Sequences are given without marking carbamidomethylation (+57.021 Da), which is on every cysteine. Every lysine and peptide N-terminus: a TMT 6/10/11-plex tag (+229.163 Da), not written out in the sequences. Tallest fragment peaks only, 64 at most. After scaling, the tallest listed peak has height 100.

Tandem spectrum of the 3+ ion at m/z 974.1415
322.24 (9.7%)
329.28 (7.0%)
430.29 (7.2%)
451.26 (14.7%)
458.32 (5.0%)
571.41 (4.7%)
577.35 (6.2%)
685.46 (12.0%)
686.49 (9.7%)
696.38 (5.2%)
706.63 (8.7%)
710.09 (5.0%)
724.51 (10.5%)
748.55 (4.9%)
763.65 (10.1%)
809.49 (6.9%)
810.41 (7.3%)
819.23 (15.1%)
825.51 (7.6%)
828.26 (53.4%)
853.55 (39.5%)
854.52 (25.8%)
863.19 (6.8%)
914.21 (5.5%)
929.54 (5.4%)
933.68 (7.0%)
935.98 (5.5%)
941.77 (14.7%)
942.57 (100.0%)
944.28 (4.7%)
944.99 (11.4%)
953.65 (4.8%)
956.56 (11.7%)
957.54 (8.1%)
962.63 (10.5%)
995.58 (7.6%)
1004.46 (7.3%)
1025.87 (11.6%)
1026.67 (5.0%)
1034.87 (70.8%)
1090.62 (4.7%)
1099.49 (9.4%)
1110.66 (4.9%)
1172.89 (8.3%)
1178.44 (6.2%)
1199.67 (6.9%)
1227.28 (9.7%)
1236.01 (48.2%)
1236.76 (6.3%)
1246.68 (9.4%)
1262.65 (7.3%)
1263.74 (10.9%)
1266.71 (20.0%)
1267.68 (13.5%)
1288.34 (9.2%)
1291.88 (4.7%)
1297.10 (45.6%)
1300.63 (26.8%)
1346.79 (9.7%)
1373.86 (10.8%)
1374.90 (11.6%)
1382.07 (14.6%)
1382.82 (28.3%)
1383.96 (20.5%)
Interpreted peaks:
y2 322.24
y3 451.26
y11^2 763.65
y12^2 828.26
y14^2 914.21
y17^2 1034.87
y18^2 1099.49
y19^2 1172.89
b1 329.28
b2 430.29
b3 577.35
b4 724.51
b5 853.55
b10 1266.71
b18^2 1178.44
b19^2 1236.01
b21^2 1373.86
y10^2 or b4-18 706.63
b5 iso1 854.52
b10 iso1 1267.68
Candidate peptides:
1. VTFFEPGSGDENGTSNKEDEFR [secure]
Molecular formula: C121[13C]8H192N30[15N]2O45; Theoretical neutral mass: 2919.3928 Da; Error: +3.4 ppm; Matched intensity: 42%; Backbone bonds with an ion: 12 of 21; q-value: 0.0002; Neutral mass: 2919.403 Da

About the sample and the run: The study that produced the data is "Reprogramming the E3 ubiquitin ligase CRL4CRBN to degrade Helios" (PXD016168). Species: Homo sapiens. Conditions of this sample: run type: fraction series; strain: Jurkat; material: cells; health: T-cell acute lymphoblastic leukemia cell line; time: 4 hours; tmt channels: vehicle (DMSO) x3, ALV1 1 µM, ALV2 1 µM; fraction: 19. Enzyme used for proteolysis: trypsin. The fragmentation method was CID, and the measurements were made on Orbitrap Fusion Lumos. MS2 resolution: low (0.5 m/z tolerance).